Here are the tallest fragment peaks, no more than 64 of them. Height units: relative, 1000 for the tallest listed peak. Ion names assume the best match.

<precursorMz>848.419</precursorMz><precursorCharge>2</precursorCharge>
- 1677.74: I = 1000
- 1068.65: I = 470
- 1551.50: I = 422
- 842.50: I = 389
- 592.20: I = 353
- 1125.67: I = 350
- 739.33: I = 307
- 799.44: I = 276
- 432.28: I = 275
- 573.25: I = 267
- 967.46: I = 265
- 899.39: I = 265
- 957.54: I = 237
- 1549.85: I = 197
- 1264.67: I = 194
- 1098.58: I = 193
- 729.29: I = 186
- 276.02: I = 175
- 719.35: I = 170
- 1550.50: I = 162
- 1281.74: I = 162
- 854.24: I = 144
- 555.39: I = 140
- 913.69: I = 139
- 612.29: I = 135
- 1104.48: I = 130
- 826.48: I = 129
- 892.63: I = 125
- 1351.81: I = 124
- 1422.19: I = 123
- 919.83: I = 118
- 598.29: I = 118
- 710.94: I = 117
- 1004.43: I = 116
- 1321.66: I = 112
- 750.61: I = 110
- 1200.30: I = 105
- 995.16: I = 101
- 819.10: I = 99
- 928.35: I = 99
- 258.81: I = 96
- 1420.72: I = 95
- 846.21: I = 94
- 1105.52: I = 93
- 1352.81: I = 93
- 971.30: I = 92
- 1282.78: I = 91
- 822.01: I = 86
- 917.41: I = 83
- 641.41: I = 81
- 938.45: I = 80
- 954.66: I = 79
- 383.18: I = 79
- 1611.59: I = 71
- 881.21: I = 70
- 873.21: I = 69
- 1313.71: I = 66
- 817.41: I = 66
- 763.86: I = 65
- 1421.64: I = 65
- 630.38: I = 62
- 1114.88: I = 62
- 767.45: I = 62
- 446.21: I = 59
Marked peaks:
276.02 y2 +EK
432.28 y4 +GV
592.20 y5 +C[Carbamidomethyl]
739.33 y6 +F
854.24 y7 +D
967.46 y8 +L
1098.58 y9 +M
1313.71 y11 +SQ
763.86 y13²⁺ +VL
383.18 b4
598.29 b6 +SQ
729.29 b7 +M
842.50 b8 +L
957.54 b9 +D
1104.48 b10 +F
1264.67 b11 +C[Carbamidomethyl]
1321.66 b12 +G
1420.72 b13 +V
1549.85 b14 +E
1105.52 b10 13C
1421.64 b13 13C
Proposed sequence: VAVLSQMLDFC[Carbamidomethyl]GVEK
Reliability: 0.99
Calculated monoisotopic mass: 1694.8372 Da
Organism: Desulfobacula toluolica
Order not fixed by the main ion series: V1-A2, V3-L4, S5-Q6

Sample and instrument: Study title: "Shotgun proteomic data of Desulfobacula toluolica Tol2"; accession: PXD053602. The sample was taken from Desulfobacula toluolica Tol2. Sample details: strain: Tol2; material: cells. The enzyme used for digestion was trypsin. What were the spectra measured on? Bruker Daltonics amaZon series. Fragments were measured at unit resolution, so match them within 0.5 m/z.